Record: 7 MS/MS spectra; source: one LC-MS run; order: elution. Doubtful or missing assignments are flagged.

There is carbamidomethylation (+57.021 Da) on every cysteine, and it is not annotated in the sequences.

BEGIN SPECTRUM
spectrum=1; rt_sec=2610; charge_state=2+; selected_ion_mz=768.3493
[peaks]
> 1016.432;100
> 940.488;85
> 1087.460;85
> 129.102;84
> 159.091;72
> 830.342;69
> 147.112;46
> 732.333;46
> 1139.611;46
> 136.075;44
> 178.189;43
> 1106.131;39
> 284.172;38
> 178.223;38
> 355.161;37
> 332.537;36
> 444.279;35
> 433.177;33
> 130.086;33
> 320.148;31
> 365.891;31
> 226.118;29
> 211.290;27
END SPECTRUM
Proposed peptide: none found
Measured neutral mass: 1534.684 Da

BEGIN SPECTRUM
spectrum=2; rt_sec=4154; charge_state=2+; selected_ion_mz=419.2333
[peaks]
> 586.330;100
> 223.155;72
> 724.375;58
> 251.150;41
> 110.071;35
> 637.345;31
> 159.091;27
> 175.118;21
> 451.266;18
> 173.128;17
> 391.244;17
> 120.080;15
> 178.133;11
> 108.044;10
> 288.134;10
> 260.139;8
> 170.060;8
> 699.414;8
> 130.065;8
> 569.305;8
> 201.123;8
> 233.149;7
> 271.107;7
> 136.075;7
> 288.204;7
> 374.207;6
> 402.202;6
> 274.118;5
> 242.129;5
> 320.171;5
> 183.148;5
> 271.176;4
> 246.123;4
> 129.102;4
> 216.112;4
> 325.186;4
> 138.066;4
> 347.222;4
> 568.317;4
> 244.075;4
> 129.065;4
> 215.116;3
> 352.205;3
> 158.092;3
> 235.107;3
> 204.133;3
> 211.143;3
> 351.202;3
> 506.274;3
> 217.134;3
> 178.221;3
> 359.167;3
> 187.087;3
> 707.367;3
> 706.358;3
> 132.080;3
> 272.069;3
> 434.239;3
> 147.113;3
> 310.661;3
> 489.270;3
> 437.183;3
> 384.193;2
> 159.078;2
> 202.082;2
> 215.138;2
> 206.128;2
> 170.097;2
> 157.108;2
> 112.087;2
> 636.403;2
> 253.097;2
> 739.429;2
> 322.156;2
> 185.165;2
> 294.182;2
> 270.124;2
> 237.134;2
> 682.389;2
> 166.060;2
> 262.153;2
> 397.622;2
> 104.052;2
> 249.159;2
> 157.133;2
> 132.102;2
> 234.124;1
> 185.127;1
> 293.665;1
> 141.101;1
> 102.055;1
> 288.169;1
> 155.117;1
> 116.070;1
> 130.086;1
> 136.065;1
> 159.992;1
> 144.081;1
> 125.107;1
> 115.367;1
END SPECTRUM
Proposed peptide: unassigned
Measured neutral mass: 836.452 Da

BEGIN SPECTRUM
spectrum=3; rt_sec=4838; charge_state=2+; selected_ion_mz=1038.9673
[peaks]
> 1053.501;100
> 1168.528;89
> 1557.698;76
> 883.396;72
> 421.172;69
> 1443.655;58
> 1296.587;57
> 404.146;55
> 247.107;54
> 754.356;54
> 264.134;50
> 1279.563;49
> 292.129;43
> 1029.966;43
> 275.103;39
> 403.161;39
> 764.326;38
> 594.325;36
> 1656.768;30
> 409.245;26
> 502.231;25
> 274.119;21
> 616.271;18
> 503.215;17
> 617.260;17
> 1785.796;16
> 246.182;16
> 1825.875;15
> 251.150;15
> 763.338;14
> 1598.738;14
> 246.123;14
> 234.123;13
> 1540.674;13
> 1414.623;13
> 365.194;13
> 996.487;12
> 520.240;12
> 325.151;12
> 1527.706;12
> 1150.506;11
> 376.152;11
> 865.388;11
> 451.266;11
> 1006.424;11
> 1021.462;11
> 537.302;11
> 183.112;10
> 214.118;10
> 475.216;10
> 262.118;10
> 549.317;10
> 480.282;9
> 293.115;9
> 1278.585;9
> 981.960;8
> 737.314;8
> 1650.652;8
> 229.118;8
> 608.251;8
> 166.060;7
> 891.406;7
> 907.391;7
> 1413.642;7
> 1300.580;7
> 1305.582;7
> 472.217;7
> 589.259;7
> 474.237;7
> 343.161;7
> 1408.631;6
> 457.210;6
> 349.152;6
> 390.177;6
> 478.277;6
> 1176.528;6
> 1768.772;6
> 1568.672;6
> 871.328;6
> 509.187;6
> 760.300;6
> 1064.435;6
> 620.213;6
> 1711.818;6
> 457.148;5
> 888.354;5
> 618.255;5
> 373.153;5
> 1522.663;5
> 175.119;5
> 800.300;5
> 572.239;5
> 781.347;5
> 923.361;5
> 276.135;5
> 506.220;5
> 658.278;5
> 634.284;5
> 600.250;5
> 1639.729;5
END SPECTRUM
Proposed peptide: unknown
Measured neutral mass: 2075.920 Da

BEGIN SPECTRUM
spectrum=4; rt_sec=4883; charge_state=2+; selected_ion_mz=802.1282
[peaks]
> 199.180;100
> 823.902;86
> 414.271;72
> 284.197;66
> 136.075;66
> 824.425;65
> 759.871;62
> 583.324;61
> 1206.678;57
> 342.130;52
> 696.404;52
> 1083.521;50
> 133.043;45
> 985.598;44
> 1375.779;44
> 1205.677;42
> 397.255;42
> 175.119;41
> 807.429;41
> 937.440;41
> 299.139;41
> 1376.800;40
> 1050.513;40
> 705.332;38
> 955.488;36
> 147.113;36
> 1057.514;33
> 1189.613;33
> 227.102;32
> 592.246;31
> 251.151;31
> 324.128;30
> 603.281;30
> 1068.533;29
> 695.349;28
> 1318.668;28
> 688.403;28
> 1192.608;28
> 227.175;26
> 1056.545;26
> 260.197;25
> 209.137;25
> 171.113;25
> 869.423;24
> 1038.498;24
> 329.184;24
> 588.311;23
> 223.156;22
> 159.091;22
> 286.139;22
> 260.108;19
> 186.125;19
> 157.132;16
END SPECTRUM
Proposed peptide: no confident match
Measured neutral mass: 1602.242 Da

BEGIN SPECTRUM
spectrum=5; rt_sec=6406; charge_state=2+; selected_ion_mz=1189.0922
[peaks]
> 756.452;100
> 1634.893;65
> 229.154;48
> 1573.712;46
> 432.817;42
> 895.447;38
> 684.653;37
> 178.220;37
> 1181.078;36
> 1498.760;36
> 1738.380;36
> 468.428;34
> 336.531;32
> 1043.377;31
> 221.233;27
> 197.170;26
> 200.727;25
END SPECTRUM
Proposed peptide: no confident match
Measured neutral mass: 2376.170 Da

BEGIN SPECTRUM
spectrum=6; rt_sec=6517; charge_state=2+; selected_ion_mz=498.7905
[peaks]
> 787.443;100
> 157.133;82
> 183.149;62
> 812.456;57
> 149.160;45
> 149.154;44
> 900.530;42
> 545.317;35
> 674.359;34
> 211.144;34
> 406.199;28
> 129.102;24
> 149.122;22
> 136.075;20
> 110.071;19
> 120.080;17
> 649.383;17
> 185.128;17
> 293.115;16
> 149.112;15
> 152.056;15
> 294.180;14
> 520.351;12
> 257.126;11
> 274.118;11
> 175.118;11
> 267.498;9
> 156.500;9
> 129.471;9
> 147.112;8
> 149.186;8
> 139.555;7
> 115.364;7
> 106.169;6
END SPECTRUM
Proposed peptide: no peptide assigned
Measured neutral mass: 995.566 Da

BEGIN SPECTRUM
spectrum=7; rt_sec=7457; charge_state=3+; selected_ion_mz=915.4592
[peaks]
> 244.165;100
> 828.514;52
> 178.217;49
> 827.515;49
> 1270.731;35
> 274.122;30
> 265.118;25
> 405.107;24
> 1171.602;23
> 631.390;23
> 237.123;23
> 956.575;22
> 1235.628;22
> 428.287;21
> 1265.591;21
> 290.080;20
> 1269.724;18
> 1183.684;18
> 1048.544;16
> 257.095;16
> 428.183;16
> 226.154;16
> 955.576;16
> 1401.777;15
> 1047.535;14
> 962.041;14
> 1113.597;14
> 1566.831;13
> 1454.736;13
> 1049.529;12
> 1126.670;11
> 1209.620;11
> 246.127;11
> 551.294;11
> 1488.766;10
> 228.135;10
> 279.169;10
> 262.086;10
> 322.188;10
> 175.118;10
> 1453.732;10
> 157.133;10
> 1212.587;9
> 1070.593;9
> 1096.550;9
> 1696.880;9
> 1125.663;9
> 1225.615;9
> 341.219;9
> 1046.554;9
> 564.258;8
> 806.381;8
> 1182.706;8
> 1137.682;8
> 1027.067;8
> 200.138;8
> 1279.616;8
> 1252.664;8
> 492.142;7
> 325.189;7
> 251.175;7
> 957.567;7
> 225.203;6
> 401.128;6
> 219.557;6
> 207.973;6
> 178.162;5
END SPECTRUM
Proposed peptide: none found
Measured neutral mass: 2743.356 Da
A peptide near this m/z would explain some peaks: TYYMSGGLQPVPIVFR, 2+, precursor 914.48. Ions: 175.118 y1 | 265.118 b2 | 322.188 y2 | 428.183 b3 | 631.390 y5 | 827.515 y7 | 955.576 y8 | 1182.706 y11 | 1269.724 y12

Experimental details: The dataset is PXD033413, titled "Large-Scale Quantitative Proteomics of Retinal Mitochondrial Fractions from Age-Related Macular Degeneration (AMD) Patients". Organism(s): Homo sapiens. Conditions of this sample: material: retinal pigment epithelium, organelle-enriched fraction; clinical group: early AMD (Minnesota Grading System stage 2). Proteins were cut into peptides with trypsin. Instrument: Orbitrap Fusion Lumos.